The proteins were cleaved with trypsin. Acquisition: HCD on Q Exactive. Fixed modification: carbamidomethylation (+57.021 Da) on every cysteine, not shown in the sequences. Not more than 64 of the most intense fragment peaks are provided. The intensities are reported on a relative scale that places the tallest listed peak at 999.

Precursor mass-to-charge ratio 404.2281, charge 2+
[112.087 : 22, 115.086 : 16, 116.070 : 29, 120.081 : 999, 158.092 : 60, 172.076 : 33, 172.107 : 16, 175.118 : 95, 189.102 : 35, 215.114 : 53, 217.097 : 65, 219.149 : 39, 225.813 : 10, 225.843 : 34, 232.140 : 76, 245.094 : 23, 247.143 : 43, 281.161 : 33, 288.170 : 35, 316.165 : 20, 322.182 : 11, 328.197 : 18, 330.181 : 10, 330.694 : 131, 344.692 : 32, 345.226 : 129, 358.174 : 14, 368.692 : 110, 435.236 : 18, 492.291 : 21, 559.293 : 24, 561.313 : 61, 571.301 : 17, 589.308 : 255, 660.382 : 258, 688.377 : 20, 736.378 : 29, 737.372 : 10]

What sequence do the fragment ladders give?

Neutral precursor mass: 806.442 Da, from m/z 404.2281 at charge 2+.

y series, reading in from the C-terminus, initial value water plus a proton (19.018):
y1 175.118: +156.100 = R
y2 232.140: +57.022 = G
y3 345.226: +113.086 = L/I
y4 492.291: +147.065 = F
y5 561.313: +69.022 = S(-18.01)
y6 660.382: +99.069 = V
MH+ - last y ion: 147.07 = F

Reading from the N-terminal end, the b series starts at a proton (1.007):
b2 247.143: +246.136 = a gap consistent with F + V
b3 316.165: +69.022 = S(-18.01)

Sequence matched: FVS[Dehydrated]FLGR (theoretical mass 806.444 Da). The ladders do not distinguish L from I.

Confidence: fairly high
Marked peaks: 112.087 (immonium R-NH3), 120.081 (immonium F), 158.092 (y1-NH3), 175.118 (y1), 189.102 (int S[Dehydrated]F-CO), 215.114 (y2-NH3), 217.097 (int S[Dehydrated]F), 219.149 (a2), 232.140 (y2), 247.143 (b2), 281.161 (y5^2+), 288.170 (a3), 316.165 (b3), 322.182 (y6-NH3^2+), 328.197 (y3-NH3), 330.181 (int S[Dehydrated]FL), 330.694 (y6^2+), 345.226 (y3), 492.291 (y4), 561.313 (y5), 660.382 (y6)